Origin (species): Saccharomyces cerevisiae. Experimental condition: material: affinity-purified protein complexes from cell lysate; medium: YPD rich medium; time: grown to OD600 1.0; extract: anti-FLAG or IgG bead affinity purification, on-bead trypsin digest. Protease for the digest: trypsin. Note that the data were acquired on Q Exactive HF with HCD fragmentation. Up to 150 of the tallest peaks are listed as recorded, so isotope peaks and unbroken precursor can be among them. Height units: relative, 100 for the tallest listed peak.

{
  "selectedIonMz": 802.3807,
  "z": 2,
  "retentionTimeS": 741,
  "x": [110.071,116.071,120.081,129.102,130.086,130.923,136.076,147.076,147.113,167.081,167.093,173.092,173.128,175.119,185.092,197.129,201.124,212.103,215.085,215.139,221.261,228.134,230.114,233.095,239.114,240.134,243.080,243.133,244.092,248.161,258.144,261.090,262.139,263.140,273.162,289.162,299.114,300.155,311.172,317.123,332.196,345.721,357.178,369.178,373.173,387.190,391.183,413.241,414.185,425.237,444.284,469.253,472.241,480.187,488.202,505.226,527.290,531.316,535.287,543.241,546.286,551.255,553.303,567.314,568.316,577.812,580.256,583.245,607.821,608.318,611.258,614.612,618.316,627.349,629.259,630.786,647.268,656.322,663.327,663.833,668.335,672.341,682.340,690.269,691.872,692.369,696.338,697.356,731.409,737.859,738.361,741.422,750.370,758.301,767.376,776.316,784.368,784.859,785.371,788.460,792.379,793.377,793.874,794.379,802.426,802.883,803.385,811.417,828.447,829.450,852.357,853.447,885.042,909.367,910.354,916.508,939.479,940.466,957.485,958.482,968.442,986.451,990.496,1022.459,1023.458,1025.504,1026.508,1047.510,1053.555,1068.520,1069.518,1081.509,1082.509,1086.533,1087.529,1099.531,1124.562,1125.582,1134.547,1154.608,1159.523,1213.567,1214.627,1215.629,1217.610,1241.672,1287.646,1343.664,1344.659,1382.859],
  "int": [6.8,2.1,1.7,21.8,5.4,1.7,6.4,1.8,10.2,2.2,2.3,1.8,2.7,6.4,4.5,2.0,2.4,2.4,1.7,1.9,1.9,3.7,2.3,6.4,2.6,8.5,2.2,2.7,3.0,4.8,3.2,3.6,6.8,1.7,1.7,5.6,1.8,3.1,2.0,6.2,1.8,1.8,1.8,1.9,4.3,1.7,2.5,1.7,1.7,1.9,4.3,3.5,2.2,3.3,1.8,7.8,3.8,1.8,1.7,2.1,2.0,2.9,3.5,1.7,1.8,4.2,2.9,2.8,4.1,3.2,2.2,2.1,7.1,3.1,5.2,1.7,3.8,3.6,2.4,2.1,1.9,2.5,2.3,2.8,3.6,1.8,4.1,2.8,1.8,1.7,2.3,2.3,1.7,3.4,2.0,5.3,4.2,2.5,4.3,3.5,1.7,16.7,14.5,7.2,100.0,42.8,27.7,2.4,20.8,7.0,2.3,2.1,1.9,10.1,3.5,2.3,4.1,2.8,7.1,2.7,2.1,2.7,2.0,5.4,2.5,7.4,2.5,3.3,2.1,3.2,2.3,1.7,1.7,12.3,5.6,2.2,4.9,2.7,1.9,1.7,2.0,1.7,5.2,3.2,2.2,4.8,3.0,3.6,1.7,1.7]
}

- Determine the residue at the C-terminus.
  Lysine (K).

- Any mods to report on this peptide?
  No.

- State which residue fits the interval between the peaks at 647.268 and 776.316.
  The gap comes to 129.048. The residue that fits is glutamate (E), residue mass 129.043.

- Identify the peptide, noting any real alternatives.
  EMEKEEPLLNEDK
Match confidence: confident

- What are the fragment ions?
  147.113 [y1+], 262.139 [y2+], 391.183 [y3+], 505.226 [y4+], 618.316 [y5+], 828.447 [y7+], 957.485 [y8+], 1086.533 [y9+], 1214.627 [y10+], 607.821 [y10++], 1343.664 [y11+], 672.341 [y11++], 737.859 [y12++], 261.090 [b2+], 647.268 [b5+], 776.316 [b6+], 986.451 [b8+], 1099.531 [b9+], 1213.567 [b10+], 129.102 [y1-H2O+], 130.086 [y1-NH3+], 373.173 [y3-H2O+], 488.202 [y4-NH3+], 811.417 [y7-NH3+], 939.479 [y8-H2O+], 940.466 [y8-NH3+], 1068.520 [y9-H2O+], 663.327 [y11-H2O++], 243.080 [b2-H2O+], 629.259 [b5-H2O+], 758.301 [b6-H2O+], 968.442 [b8-H2O+], 1081.509 [b9-H2O+], 1082.509 [b9-NH3+], 233.095 [a2+], 793.377 [prec-H2O++], 357.178 [int LNE], 369.178 [int EKE-H2O], 387.190 [int EKE], 567.314 [int PLLNE], 682.340 [int PLLNED], 263.140 [y2+ iso1], 608.318 [y10++ iso1], 663.833 [y11-H2O++ iso1], 738.361 [y12++ iso1], 793.874 [prec-H2O++ iso1], 794.379 [prec-H2O++ iso2], 829.450 [y7+ iso1], 958.482 [y8+ iso1], 1069.518 [y9-H2O+ iso1], 1087.529 [y9+ iso1], 1215.629 [y10+ iso1], 1344.659 [y11+ iso1]